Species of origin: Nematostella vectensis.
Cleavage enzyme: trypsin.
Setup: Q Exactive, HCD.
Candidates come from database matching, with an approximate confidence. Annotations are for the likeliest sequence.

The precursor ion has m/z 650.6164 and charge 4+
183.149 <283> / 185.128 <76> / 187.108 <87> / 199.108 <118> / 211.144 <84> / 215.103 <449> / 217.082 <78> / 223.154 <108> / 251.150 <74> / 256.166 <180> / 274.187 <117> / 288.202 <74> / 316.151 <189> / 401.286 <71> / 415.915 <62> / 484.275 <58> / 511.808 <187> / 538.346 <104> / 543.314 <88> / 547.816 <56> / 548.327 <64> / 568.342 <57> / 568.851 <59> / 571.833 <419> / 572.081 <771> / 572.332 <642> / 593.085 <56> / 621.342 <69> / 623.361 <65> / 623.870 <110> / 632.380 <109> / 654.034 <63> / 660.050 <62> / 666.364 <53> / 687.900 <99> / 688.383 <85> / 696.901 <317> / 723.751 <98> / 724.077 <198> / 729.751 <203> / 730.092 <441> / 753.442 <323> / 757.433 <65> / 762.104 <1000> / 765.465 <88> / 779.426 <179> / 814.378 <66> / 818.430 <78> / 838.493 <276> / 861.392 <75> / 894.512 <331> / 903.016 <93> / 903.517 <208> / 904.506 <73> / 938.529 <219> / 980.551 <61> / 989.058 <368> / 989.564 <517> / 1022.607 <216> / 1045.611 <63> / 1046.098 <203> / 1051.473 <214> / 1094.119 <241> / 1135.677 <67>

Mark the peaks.
y2+	288.202
y3+	401.286
y4+	538.346
y6+	765.465
y7+	894.512
y8+	1022.607
y8++	511.808
y9++	568.342
y10++	632.380
y11++	696.901
y12++	753.442
y14++	838.493
y15++	903.016
y16++	938.529
y17++	989.058
y18++	1045.611
y19++	1094.119
y19+++	729.751
y20+++	762.104
y20++++	571.833
b2+	215.103
b3+	316.151
y10-NH3++	623.870
y11-H2O++	687.900
y11-NH3++	688.383
y17-NH3++	980.551
a2+	187.108
int PL-CO	183.149
int TP	199.108
int PL	211.144
int DT	217.082
int IH-CO	223.154
int IH	251.150
int LLEQ	484.275
y20++++ iso1	572.081
y20++++ iso2	572.332
y17++ iso1	989.564

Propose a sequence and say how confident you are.
VDTPPLTAEGLLEQIKENIHLLR - secure